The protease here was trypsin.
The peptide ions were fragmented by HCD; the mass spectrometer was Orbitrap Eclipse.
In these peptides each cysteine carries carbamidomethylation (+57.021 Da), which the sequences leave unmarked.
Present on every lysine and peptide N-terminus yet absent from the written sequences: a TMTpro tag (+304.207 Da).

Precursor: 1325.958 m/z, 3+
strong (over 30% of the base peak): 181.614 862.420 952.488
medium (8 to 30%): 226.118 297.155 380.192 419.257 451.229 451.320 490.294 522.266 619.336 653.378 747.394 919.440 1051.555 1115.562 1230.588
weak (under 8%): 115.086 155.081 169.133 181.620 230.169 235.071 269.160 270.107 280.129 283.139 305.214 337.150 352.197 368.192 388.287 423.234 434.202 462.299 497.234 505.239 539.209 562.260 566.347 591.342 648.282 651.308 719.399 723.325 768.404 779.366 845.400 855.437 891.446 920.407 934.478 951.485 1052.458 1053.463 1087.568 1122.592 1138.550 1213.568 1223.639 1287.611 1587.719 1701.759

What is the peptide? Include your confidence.
NAEQN(+0.98)GPVDGQGDNPGPQAAEQGTDTAVPSDSDK
Estimated probability: 99%

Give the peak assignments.
- internal-GP, 155.081
- internal-PQ, 226.118
- internal-N(+0.98)GP, 270.107
- internal-GPQ, 283.139
- internal-PQA, 297.155
- tag ion, 305.214
- internal-PQAA, 368.192
- internal-PGPQ, 380.192
- b1, 419.257
- internal-PGPQA, 451.229
- y1, 451.320
- a2, 462.299
- b2, 490.294
- internal-PVDGQ, 497.234
- internal-PGPQAA, 522.266
- y2, 566.347
- a3, 591.342
- b3, 619.336
- y3, 653.378
- a4, 719.399
- b4, 747.394
- y4, 768.404
- b5-NH3, 845.400
- y5, 855.437
- b5, 862.420
- a6, 891.446
- b6, 919.440
- y6-H2O, 934.478
- y6, 952.488
- y7, 1051.555
- a8, 1087.568
- b8, 1115.562
- y8, 1122.592
- b9-NH3, 1213.568
- y9, 1223.639
- b9, 1230.588
- b10, 1287.611
- b13, 1587.719
- b14, 1701.759

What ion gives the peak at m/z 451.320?
m/z 451.320: y1, the last residue (K), charge 1+.

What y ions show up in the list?
y1, y2, y3, y4, y5, y6, y7, y8 and y9.

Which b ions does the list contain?
b1, b2, b3, b4, b5, b6, b8, b9, b10, b13 and b14.

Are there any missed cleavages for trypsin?
Count: 0.